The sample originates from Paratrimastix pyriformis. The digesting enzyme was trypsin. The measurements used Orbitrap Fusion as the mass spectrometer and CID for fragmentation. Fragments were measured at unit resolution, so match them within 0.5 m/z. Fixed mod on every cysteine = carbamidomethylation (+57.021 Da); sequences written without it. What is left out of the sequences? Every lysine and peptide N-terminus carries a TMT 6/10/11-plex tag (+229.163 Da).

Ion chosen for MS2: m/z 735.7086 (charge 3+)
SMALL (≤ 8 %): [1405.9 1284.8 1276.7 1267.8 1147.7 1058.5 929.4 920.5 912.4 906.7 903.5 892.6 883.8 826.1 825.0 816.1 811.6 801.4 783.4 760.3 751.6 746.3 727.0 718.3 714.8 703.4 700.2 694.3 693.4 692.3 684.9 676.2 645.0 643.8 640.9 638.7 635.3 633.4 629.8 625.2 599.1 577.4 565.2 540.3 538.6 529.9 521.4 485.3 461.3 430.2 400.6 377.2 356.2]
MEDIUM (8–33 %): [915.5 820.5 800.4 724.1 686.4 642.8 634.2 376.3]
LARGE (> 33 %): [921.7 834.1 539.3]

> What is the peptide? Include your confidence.
#1 SIFDQTPEEENFYK - 99%

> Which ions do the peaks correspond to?
  834.1 b12++
  539.3 y2
  921.7 b6
  642.8 y8++
  376.3 y1
  634.2 y8-H2O++ or y8-NH3++
  686.4 y3
  915.5 b13++
  820.5 b5
  800.4 y4
  825.0 b12-H2O++
  703.4 b10++
  760.3 b11++
  540.3 y2 13C
  694.3 b10-H2O++
  577.4 b3
  629.8 b9-H2O++
  1284.8 y8
  1147.7 b8
  929.4 y5
  1276.7 b9
  377.2 y1 13C
  801.4 y4 13C

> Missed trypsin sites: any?
No missed sites.